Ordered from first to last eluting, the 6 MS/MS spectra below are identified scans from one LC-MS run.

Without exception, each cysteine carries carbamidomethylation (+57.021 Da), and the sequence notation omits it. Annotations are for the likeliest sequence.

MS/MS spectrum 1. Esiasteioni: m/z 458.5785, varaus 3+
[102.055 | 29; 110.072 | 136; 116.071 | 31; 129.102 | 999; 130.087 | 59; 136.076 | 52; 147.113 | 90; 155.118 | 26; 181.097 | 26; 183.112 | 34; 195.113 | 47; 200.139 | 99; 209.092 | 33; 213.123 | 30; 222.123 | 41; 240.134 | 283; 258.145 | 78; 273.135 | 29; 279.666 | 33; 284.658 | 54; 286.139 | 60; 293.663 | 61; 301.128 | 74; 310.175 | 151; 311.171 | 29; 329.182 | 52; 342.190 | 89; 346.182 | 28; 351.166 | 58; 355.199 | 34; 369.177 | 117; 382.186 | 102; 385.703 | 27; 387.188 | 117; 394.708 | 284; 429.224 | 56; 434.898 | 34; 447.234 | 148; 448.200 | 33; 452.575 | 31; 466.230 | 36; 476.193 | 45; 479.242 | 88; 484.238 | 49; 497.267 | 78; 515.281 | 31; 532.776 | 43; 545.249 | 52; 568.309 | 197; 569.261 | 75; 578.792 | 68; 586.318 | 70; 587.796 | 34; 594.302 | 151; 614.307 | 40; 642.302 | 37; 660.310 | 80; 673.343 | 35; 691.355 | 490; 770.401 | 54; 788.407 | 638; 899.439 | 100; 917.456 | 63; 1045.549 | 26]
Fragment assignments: 102.055 -> immonium E; 110.072 -> immonium H; 129.102 -> y1-H2O; 130.087 -> y1-NH3; 136.076 -> immonium Y; 147.113 -> y1; 183.112 -> b2-NH3; 195.113 -> int PP; 200.139 -> b2; 240.134 -> int KE-H2O; 258.145 -> int KE; 273.135 -> int HY-CO; 284.658 -> b5-H2O++; 293.663 -> b5++; 301.128 -> int HY; 310.175 -> y2; 311.171 -> b3-H2O; 329.182 -> b3; 342.190 -> b6++; 346.182 -> y5++; 355.199 -> int KEP; 369.177 -> int EKE-H2O; 382.186 -> int PFH; 387.188 -> int EKE; 394.708 -> y6++; 429.224 -> y3-H2O; 434.898 -> y10+++; 447.234 -> y3; 448.200 -> int FHY; 452.575 -> prec-H2O+++; 479.242 -> int PPFH; 484.238 -> int EKEP; 515.281 -> int KEKE; 532.776 -> b9++; 545.249 -> int PFHY; 568.309 -> b5-H2O; 578.792 -> y9-H2O++; 586.318 -> b5; 587.796 -> y9++; 594.302 -> y4; 614.307 -> b10++; 642.302 -> int PPFHY; 691.355 -> y5; 788.407 -> y6; 899.439 -> y7-H2O; 917.456 -> y7; 1045.549 -> y8
Peptide matches:
- AKEKEPPFHYK | 99%
Modified residues: none

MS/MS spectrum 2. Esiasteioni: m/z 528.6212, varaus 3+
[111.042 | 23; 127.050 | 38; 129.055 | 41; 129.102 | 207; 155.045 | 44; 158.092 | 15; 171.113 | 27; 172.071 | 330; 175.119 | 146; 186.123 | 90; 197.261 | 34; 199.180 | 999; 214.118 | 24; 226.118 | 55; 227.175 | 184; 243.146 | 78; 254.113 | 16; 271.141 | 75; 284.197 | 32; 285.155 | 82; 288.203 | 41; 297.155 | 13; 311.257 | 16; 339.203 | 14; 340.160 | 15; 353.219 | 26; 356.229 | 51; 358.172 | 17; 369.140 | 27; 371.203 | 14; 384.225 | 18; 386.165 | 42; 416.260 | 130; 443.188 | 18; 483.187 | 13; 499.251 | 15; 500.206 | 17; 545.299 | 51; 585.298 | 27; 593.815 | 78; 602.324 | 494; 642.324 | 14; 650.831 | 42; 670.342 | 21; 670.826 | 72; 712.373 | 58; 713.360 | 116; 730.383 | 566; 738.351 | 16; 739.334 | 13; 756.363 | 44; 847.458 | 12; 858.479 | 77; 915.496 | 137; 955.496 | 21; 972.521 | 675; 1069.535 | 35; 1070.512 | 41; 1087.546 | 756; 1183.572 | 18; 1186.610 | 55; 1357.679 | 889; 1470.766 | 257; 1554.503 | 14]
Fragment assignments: 158.092 -> y1-NH3; 171.113 -> int LG; 172.071 -> int GN; 175.119 -> y1; 186.123 -> int GK; 199.180 -> a2; 214.118 -> int NV; 227.175 -> b2; 243.146 -> int GGK; 271.141 -> int GNV; 284.197 -> b3; 285.155 -> int LGN; 288.203 -> y2; 358.172 -> int DGGK; 371.203 -> int GGKQ; 384.225 -> int LGNV; 386.165 -> int GNVD; 416.260 -> y3; 443.188 -> int QGEQ; 545.299 -> y4; 585.298 -> y5-NH3; 593.815 -> y11++; 602.324 -> y5; 642.324 -> y12-NH3++; 650.831 -> y12++; 670.342 -> y13-H2O++; 670.826 -> y13-NH3++; 712.373 -> y6-H2O; 713.360 -> y6-NH3; 730.383 -> y6; 858.479 -> y7; 915.496 -> y8; 955.496 -> y9-NH3; 972.521 -> y9; 1069.535 -> y10-H2O; 1070.512 -> y10-NH3; 1087.546 -> y10; 1186.610 -> y11; 1357.679 -> y13; 1470.766 -> y14
Peptide matches:
- LLGNVDGGKQGEQIR | 99%
Modified residues: none

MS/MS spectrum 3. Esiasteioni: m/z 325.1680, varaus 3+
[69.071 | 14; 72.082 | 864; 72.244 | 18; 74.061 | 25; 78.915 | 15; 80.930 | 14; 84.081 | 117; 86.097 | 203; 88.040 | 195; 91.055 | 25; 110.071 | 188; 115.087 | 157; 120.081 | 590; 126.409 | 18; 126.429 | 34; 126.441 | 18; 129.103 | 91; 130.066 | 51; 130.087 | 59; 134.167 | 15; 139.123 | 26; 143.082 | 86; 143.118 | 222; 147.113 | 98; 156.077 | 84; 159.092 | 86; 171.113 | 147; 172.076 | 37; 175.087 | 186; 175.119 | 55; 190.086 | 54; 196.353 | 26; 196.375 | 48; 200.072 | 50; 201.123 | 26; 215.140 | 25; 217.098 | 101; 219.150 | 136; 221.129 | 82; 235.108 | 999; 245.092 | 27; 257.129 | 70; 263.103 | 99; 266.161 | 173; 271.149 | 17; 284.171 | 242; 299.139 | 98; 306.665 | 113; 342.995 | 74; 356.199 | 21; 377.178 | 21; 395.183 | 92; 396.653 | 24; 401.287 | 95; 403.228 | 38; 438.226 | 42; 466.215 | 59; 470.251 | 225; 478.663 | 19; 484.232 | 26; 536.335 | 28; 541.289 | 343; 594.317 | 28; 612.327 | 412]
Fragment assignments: 72.082 -> immonium V; 74.061 -> y1++; 84.081 -> immonium K-NH3; 88.040 -> a1; 110.071 -> immonium H; 115.087 -> int AA-CO; 120.081 -> immonium F; 129.103 -> y1-H2O; 130.087 -> y1-NH3; 143.082 -> int AA; 143.118 -> int VA-CO; 147.113 -> y1; 159.092 -> immonium W; 171.113 -> int VA; 235.108 -> a2; 245.092 -> b2-H2O; 263.103 -> b2; 266.161 -> y2-H2O; 271.149 -> y4++; 284.171 -> y2; 306.665 -> y5++; 356.199 -> y6++; 395.183 -> int AWH; 470.251 -> y3; 541.289 -> y4; 612.327 -> y5
Peptide matches:
- DFVAAWHK | 99%
Modified residues: none

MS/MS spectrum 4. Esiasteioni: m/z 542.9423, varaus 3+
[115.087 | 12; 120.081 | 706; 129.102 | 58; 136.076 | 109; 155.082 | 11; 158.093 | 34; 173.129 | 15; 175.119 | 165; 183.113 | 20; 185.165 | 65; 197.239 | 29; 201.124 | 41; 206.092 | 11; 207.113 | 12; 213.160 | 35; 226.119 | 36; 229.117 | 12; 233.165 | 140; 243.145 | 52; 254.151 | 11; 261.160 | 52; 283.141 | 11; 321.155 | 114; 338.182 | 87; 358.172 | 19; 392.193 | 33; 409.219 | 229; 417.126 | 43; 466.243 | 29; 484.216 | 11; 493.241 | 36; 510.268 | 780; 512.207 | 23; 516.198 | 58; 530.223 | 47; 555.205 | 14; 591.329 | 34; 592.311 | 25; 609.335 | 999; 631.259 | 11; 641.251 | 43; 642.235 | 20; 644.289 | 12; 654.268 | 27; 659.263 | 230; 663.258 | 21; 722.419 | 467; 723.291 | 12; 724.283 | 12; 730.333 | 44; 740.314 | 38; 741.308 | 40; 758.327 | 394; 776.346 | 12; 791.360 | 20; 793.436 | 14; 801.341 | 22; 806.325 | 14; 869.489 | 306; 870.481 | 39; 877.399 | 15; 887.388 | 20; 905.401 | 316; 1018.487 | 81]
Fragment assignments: 120.081 -> immonium F; 136.076 -> immonium Y; 158.093 -> y1-NH3; 173.129 -> int VT-CO; 175.119 -> y1; 183.113 -> int VT-H2O; 185.165 -> int IV-CO; 201.124 -> int VT; 213.160 -> int IV; 226.119 -> b2-NH3; 229.117 -> int EV; 233.165 -> int FI-CO; 243.145 -> b2; 261.160 -> int FI; 321.155 -> y2-NH3; 338.182 -> y2; 358.172 -> b3; 392.193 -> y3-NH3; 409.219 -> y3; 417.126 -> int DGDE; 493.241 -> y4-NH3; 510.268 -> y4; 512.207 -> b5-H2O; 530.223 -> b5; 591.329 -> y5-H2O; 592.311 -> y5-NH3; 609.335 -> y5; 641.251 -> b6-H2O; 642.235 -> b6-NH3; 659.263 -> b6; 722.419 -> y6; 730.333 -> a7; 740.314 -> b7-H2O; 741.308 -> b7-NH3; 758.327 -> b7; 869.489 -> y7; 877.399 -> a8; 887.388 -> b8-H2O; 905.401 -> b8; 1018.487 -> b9
Peptide matches:
- NKDGDEVFIVTAYR | 98%
Modified residues: none

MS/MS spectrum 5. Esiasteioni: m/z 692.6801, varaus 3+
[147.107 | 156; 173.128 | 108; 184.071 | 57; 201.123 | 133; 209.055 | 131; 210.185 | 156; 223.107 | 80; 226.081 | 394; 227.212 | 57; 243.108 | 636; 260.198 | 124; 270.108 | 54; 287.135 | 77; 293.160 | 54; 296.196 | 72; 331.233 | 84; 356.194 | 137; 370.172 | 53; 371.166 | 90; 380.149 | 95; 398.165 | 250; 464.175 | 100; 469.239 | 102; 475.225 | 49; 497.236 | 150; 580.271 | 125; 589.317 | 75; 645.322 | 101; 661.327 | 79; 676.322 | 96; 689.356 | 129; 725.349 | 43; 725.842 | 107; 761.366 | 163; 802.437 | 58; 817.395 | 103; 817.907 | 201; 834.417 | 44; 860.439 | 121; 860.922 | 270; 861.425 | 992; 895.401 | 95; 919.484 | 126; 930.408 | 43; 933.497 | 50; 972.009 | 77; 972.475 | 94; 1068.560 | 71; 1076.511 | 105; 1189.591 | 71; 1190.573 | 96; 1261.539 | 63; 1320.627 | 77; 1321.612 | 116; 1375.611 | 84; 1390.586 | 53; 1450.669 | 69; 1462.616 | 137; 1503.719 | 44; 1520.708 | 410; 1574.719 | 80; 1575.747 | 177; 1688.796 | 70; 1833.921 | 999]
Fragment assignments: 173.128 -> int IS-CO; 201.123 -> int IS; 226.081 -> b2-NH3; 243.108 -> b2; 260.198 -> y2; 331.233 -> y3; 356.194 -> b3; 589.317 -> y5; 725.349 -> y12++; 817.395 -> y14++; 860.439 -> y7; 860.922 -> y15++; 972.475 -> y17-H2O++; 1076.511 -> y9; 1189.591 -> y10; 1320.627 -> y11; 1503.719 -> y13-NH3; 1520.708 -> y13; 1833.921 -> y16
Peptide matches:
- NQISLAEMITDRDEEALK | 99%
Modified residues: none

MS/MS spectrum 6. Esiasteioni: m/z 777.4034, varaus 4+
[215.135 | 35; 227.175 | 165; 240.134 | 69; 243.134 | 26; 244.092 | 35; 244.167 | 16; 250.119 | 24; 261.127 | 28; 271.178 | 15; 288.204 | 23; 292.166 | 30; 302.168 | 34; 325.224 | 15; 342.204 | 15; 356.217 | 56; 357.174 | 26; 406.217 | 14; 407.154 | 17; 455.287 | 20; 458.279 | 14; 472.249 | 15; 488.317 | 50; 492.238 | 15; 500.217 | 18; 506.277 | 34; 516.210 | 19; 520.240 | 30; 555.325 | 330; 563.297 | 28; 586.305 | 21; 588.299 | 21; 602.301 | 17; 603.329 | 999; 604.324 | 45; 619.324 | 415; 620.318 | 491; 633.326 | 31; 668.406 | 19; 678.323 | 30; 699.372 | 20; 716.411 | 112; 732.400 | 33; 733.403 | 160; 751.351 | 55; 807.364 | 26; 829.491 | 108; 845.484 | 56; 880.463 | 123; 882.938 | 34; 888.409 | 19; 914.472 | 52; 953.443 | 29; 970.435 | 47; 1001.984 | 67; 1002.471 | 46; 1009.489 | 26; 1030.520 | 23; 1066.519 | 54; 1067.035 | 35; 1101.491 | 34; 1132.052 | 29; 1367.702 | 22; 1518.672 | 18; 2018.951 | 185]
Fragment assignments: 227.175 -> b2; 271.178 -> y2-NH3; 288.204 -> y2; 302.168 -> y5++; 356.217 -> b3; 357.174 -> int LEN; 407.154 -> int ENY; 506.277 -> y4; 516.210 -> int PGDM(+15.99)V; 520.240 -> int LENY; 586.305 -> y5-NH3; 603.329 -> y5; 633.326 -> b5; 716.411 -> y6; 829.491 -> y7; 1009.489 -> b17++; 1030.520 -> b9
Peptide matches:
- ILENYKPGDM(+15.99)VIVHDYNLM(+15.99)LLPSMLR | 90%
Modified residues: oxidation on M10 and oxidation on M19

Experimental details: This sample is of Sordaria macrospora origin. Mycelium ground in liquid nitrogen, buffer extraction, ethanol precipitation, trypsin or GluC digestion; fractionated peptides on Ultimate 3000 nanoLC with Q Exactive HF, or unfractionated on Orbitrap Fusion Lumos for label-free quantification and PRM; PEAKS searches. The sample: strain: R19027 (wild type); genotype: wild type; genome: PRJNA391581; material: mycelium; time: 7 days; medium: BMM liquid medium; method: trypsin digestion, pH 8. Enzyme: trypsin.